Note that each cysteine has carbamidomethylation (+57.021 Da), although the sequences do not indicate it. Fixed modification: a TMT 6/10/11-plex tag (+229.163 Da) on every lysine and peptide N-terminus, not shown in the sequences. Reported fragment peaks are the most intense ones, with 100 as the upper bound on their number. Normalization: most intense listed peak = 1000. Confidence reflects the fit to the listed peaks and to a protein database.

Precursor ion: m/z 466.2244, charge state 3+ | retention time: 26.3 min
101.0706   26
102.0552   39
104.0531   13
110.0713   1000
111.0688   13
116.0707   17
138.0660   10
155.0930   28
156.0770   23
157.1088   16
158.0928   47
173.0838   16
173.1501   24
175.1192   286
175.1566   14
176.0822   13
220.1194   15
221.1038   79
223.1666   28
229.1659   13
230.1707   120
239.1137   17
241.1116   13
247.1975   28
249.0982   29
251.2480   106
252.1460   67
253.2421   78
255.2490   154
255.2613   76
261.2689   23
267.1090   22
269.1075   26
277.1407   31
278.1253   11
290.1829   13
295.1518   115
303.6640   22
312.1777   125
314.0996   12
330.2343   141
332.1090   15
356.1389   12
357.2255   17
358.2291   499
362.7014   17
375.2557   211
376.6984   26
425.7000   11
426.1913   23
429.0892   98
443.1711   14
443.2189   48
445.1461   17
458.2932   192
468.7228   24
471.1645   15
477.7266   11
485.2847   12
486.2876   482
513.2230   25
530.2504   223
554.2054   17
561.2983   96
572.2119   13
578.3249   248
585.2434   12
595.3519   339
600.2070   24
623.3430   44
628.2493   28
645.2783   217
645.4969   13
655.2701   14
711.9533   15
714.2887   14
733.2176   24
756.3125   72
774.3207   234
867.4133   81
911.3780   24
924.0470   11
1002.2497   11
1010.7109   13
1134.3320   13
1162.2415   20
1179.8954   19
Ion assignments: 101.0706 is Q immonium, 102.0552 is E immonium, 104.0531 is M immonium, 110.0713 is H immonium, 157.1088 is y1-H2O, 158.0928 is y1-NH3, 175.1192 is y1, 230.1707 is intact tag, 239.1137 is HE-CO internal, 241.1116 is MH-CO internal, 249.0982 is HE-H2O internal, 267.1090 is HE internal, 269.1075 is MH internal, 295.1518 is y2-NH3, 303.6640 is b3-NH3²⁺, 312.1777 is y2, 314.0996 is EDS-H2O internal, 330.2343 is a1, 332.1090 is EDS internal, 356.1389 is SMH internal, 358.2291 is b1, 376.6984 is b4²⁺, 425.7000 is b5-NH3²⁺, 426.1913 is y3-NH3, 443.2189 is y3, 458.2932 is a2, 468.7228 is b6-H2O²⁺, 471.1645 is DSMH internal, 477.7266 is b6²⁺, 486.2876 is b2, 513.2230 is y4-NH3, 530.2504 is y4, 595.3519 is a3, 623.3430 is b3, 628.2493 is y5-NH3, 645.2783 is y5, 756.3125 is y6-H2O, 774.3207 is y6, 867.4133 is b5, 911.3780 is y7
Leading candidate: QQHEDSMHR
Conf.: 99%
Precursor error: -0.2 ppm; Matched intensity: 72%; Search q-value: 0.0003; Residues the ladder does not order: none

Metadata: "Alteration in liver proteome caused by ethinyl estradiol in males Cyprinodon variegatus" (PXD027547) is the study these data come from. The material is from Cyprinodon variegatus. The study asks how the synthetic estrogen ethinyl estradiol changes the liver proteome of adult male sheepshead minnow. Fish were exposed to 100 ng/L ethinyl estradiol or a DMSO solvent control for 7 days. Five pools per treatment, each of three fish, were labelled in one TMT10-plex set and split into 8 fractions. Experimental condition: run type: fraction series; material: liver; sex: male; TMT mix: 5 ethinyl estradiol 100 ng/L pools and 5 solvent control (DMSO) pools; time: 7 days exposure. Proteins were subjected to digestion with trypsin. Measurements were performed with LTQ Orbitrap Elite as the instrument.